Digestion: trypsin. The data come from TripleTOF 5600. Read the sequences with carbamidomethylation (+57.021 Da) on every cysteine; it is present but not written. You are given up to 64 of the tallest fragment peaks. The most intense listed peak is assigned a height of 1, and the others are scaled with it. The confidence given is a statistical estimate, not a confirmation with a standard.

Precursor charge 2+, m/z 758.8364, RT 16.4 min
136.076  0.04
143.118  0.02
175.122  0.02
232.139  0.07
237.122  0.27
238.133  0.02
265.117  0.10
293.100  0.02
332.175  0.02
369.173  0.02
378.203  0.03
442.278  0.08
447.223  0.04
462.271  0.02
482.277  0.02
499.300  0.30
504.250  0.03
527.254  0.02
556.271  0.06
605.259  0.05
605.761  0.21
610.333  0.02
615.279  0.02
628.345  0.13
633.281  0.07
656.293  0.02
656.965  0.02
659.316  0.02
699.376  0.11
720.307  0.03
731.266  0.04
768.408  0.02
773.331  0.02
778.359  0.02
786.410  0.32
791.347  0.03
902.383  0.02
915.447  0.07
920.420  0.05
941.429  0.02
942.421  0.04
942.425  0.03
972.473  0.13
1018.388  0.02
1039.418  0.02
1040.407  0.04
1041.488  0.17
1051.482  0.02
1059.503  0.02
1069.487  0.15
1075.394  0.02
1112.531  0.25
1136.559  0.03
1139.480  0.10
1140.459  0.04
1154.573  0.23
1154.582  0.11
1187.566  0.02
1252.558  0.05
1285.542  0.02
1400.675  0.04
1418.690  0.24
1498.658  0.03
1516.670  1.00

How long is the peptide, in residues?
Residues: 14.

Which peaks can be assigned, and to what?
y1 = 175.122 | y2 = 232.139 | y4 = 442.278 | y5 = 499.300 | y6 = 628.345 | y7 = 699.376 | y8 = 786.410 | y9 = 915.447 | y10 = 972.473 | y11 = 1139.480 | y12 = 1252.558 | b2 = 265.117 | b3 = 378.203 | b6 = 731.266 | b9 = 1018.388 | b10 = 1075.394 | b12 = 1285.542 | y5-NH3 = 482.277 | y6-H2O = 610.333 | y8-H2O = 768.408 | y11-H3PO4 = 1041.488 | y12-H3PO4 = 1154.582 | y13-H3PO4^2 = 659.316 | b4-H3PO4 = 447.223 | b5-H3PO4 = 504.250 | b6-H3PO4 = 633.281 | b7-H3PO4 = 720.307 | b8-H3PO4 = 791.347 | b12-H3PO4 = 1187.566 | a2 = 237.122 | parent = 1516.670 | imm(Y) = 136.076

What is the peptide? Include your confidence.
  TYLS(ph)GESAEGPIGR, 99%